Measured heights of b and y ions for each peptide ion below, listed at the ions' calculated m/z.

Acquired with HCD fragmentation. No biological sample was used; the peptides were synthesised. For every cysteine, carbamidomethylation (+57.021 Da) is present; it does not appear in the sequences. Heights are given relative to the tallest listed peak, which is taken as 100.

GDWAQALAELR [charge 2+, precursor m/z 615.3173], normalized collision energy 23
173.056:2 [b2]
175.119:16 [y1]
288.203:24 [y2]
359.135:56 [b3]
400.735:6 [y7^2]
417.246:32 [y3]
430.172:62 [b4]
436.253:2 [y8^2]
488.283:68 [y4]
529.293:47 [y9^2]
558.231:24 [b5]
601.367:70 [y5]
629.268:33 [b6]
672.404:100 [y6]
742.352:21 [b7]
800.462:96 [y7]
813.389:13 [b8]
871.500:48 [y8]
942.432:7 [b9]
1055.516:4 [b10]
1057.579:3 [y9]

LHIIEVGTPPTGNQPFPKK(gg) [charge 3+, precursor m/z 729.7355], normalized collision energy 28
251.150:19 [b2]
261.156:7 [y1]
364.234:16 [b3]
365.716:3 [y5^2]
389.251:3 [y2]
432.253:1 [b8^2]
477.318:5 [b4]
486.303:28 [y3]
606.361:9 [b5]
614.328:3 [y10^2]
633.372:4 [y4]
662.854:65 [y11^2]
665.362:2 [b13^2]
705.429:12 [b6]
713.378:5 [y12^2]
730.425:100 [y5]
762.451:8 [b7]
863.499:26 [b8]
972.526:3 [y7]
1029.548:5 [y8]
1130.595:4 [y9]
1227.648:10 [y10]
1324.701:5 [y11]
1329.716:2 [b13]

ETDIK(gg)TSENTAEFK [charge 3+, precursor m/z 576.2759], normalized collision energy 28
147.113:23 [y1]
231.098:10 [b2]
294.181:50 [y2]
423.224:14 [y3]
494.261:54 [y4]
595.309:39 [y5]
634.810:100 [y10^2]
691.352:26 [y11^2]
701.346:10 [b5]
709.352:100 [y6]
838.394:56 [y7]
925.426:67 [y8]
1026.474:56 [y9]